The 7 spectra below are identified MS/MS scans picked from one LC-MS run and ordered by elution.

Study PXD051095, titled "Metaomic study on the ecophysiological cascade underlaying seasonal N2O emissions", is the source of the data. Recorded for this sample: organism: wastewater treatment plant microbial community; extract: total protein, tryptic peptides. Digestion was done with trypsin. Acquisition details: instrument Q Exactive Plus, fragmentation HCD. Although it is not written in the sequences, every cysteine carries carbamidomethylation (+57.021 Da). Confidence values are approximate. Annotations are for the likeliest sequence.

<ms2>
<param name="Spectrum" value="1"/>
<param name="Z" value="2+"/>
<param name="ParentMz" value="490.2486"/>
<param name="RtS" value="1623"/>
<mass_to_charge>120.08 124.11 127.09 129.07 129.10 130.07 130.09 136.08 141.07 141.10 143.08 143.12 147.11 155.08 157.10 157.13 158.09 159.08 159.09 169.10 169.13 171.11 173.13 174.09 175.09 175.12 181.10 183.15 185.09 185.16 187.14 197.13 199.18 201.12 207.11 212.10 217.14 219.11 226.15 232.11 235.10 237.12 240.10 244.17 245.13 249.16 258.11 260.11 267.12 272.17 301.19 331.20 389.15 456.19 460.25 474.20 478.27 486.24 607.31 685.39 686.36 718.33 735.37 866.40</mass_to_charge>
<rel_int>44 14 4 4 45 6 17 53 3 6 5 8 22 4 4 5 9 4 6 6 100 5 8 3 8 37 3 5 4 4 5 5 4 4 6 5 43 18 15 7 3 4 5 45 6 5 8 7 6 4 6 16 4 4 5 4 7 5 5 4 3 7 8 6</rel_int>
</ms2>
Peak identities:
  120.08 immonium F
  129.10 y1-H2O
  130.09 y1-NH3
  147.11 y1
  217.14 a2
  226.15 y2-H2O
  244.17 y2
  245.13 b2
  331.20 y3
  389.15 internal MQE
  460.25 y4-H2O
  478.27 y4
  607.31 y5
  735.37 y6
  866.40 y7
Best hit: IMQEFSPK (confident, 99%)
PTMs: none
Chemical formula: C44H70N10O13S
Precursor mass error: -1.8 ppm
Order taken from the database: none

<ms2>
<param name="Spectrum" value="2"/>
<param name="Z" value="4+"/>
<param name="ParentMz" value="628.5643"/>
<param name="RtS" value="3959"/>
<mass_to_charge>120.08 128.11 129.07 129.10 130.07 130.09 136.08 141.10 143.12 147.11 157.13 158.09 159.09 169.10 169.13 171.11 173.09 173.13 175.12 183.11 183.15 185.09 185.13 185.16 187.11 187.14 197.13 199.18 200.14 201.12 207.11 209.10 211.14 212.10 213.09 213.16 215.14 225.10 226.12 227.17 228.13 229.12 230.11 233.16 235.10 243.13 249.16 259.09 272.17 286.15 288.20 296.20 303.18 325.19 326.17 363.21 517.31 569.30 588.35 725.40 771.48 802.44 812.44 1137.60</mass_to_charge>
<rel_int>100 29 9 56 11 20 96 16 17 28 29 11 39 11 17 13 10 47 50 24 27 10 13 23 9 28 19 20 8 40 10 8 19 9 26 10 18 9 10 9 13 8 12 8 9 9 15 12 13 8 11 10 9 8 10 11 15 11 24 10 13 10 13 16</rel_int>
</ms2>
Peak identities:
  136.08 immonium Y
  158.09 y1-NH3
  159.09 immonium W
  173.13 a2
  175.12 y1
  183.11 b2-H2O
  201.12 b2
  286.15 y3-NH3
  296.20 b3-H2O
  303.18 y3
  326.17 internal PDL
  363.21 y7^2
  517.31 y5
  569.30 y11^2
  588.35 y6
  725.40 y7
  812.44 y8
  1137.60 y11
Best hit: VTIWGNHSSTQYPDLSHATIGAR (fairly confident, 90%)
PTMs: none
Chemical formula: C110H167N33O35
Precursor mass error: -0.9 ppm
Order taken from the database: V1-T2, I3-Y12, P13-L15, T19-I20, G21-A22

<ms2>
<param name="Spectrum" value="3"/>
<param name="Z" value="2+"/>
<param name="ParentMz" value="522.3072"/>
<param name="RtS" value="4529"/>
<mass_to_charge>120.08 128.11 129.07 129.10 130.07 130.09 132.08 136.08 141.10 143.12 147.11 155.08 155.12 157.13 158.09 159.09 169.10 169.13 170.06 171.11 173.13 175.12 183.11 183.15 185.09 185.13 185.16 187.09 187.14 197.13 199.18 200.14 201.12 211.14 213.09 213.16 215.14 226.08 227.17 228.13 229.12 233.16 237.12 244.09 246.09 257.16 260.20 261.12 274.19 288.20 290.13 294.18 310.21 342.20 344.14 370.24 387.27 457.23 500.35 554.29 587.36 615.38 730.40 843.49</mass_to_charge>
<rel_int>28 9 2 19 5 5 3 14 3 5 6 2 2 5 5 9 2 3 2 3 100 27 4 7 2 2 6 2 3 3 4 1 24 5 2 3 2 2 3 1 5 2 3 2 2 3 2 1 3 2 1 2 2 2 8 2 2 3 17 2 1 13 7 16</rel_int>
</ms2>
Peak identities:
  158.09 y1-NH3
  173.13 a2
  175.12 y1
  183.11 b2-H2O
  185.16 internal VI-CO
  199.18 internal LL-CO
  201.12 b2
  213.16 internal VI
  227.17 internal LL
  229.12 internal ID
  257.16 y2-NH3
  274.19 y2
  342.20 internal DLL
  344.14 internal IDD
  370.24 y3-NH3
  387.27 y3
  457.23 internal IDDL
  500.35 y4
  615.38 y5
  730.40 y6
  843.49 y7
Best hit: TVIDDLLVR (confident, 98%)
PTMs: none
Chemical formula: C46H82N12O15
Precursor mass error: -2.3 ppm
Order taken from the database: T1-V2

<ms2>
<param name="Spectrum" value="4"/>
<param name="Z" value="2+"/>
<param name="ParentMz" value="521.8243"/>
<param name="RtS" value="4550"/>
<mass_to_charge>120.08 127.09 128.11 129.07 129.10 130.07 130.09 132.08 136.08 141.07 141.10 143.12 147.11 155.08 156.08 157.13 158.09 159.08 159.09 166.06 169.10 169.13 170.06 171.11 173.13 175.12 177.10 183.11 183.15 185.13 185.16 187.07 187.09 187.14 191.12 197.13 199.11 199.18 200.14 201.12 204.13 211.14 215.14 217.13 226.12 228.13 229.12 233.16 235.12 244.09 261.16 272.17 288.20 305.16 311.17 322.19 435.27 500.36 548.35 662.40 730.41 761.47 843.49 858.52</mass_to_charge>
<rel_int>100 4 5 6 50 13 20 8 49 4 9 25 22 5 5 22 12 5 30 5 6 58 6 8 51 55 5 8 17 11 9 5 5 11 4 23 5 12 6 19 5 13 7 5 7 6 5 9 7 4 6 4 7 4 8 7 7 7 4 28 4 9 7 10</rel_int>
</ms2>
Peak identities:
  120.08 immonium F
  157.13 a2
  158.09 y1-NH3
  175.12 y1
  185.13 b2
  305.16 y2-NH3
  311.17 internal PVN
  322.19 y2
  435.27 y3
  548.35 y4
  662.40 y5
  761.47 y6
  858.52 y7
Best hit: LAPVNILFR (confident, 98%)
PTMs: none
Chemical formula: C50H83N13O11
Precursor mass error: +0.5 ppm
Order taken from the database: L1-A2

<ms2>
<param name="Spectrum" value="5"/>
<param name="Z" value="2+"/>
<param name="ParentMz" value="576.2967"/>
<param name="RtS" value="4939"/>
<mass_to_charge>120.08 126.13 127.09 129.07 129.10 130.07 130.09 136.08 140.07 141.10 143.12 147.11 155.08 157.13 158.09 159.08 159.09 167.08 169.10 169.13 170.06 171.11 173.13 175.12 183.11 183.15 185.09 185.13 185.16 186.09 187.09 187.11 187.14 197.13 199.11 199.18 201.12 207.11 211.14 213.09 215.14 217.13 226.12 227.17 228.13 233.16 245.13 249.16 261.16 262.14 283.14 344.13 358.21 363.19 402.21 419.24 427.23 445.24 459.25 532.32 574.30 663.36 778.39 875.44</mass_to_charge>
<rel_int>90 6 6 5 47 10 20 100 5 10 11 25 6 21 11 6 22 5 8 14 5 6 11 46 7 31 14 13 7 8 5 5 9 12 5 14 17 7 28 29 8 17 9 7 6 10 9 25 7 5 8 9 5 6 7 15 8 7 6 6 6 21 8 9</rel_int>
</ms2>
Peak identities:
  120.08 immonium F
  136.08 immonium Y
  158.09 y1-NH3
  175.12 y1
  249.16 a2
  344.13 internal PDM
  358.21 internal LPF
  402.21 y3-NH3
  419.24 y3
  532.32 y4
  663.36 y5
  778.39 y6
  875.44 y7
Best hit: LYPDMLPFR (fairly confident, 90%)
PTMs: none
Chemical formula: C55H82N12O13S
Precursor mass error: -4.9 ppm
Order taken from the database: L1-Y2, P7-F8

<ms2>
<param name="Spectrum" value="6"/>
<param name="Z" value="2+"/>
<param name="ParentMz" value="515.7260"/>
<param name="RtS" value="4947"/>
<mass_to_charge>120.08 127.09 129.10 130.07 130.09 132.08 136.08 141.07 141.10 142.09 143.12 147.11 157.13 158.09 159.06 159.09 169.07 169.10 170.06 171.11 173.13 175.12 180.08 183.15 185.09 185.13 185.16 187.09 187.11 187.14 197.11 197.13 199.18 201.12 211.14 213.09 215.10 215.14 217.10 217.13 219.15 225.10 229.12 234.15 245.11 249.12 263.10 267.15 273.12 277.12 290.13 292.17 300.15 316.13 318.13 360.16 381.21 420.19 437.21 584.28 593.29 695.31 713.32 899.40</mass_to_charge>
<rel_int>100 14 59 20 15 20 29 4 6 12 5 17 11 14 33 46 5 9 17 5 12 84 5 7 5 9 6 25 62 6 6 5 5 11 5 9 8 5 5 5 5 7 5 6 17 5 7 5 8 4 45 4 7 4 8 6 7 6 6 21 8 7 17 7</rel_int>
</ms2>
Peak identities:
  120.08 immonium F
  158.09 y1-NH3
  159.09 immonium W
  175.12 y1
  273.12 y2-NH3
  290.13 a2
  318.13 b2
  420.19 y3-NH3
  437.21 y3
  584.28 y4
  695.31 y5-H2O
  713.32 y5
  899.40 y6
Best hit: MWEFFDR (fairly confident, 85%)
PTMs: none
Chemical formula: C49H63N11O12S
Precursor mass error: -0.4 ppm
Order taken from the database: F5-D6

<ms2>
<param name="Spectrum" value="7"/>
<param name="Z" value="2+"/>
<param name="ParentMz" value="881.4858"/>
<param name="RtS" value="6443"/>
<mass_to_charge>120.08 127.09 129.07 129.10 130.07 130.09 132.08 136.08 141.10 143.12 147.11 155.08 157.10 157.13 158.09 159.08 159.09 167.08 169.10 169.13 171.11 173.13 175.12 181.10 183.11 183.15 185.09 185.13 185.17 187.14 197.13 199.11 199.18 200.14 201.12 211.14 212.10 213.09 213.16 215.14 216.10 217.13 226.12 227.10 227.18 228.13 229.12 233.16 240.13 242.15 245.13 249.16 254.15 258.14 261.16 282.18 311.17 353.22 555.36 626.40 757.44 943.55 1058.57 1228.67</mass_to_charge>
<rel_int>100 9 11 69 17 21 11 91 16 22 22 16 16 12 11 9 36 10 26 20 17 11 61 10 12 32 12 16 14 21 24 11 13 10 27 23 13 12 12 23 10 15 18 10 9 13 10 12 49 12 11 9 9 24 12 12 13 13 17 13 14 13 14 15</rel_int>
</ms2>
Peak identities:
  129.10 a2
  136.08 immonium Y
  157.10 b2
  158.09 y1-NH3
  175.12 y1
  240.13 b3-H2O
  258.14 b3
  282.18 internal APL
  353.22 b4-H2O
  555.36 y5
  626.40 y6
  757.44 y7
  943.55 y9
  1058.57 y10
  1228.67 y12
Best hit: GVTLYGIDSVMAPLAVR (fairly confident, 90%)
PTMs: none
Chemical formula: C79H132N20O23S
Precursor mass error: +4.3 ppm
Order taken from the database: G1-V2, L4-Y5, G6-I7, S9-V10, P13-V16